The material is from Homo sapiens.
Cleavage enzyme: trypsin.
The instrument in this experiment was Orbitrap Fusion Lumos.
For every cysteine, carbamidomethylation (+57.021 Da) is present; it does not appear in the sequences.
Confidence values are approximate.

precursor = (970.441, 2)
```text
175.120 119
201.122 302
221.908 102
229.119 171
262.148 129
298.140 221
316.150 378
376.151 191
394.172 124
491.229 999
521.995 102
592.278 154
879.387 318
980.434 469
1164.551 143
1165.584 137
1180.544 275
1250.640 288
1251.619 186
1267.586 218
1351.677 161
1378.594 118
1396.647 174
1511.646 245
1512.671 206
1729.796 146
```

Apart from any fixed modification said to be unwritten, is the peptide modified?
No, nothing to report.

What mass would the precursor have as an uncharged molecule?
Take the m/z, subtract 1.00728, multiply what remains by 2, and you get 1938.867 Da.

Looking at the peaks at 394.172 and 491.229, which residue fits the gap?
The residue matching the gap of 97.057 is proline (P), residue mass 97.053.

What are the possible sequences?
1. DLSIDESSLTGETTPCSK - confident

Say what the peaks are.
201.122 a2, 229.119 b2, 298.140 b3-H2O, 316.150 b3, 394.172 y3, 491.229 y4, 592.278 y5, 879.387 y8, 980.434 y9, 1180.544 y11, 1267.586 y12, 1511.646 y14

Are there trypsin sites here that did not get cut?
No.

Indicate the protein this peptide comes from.
Calcium-transporting ATPase type 2C member 1 (ATP2C1, P98194), residues 180 to 197.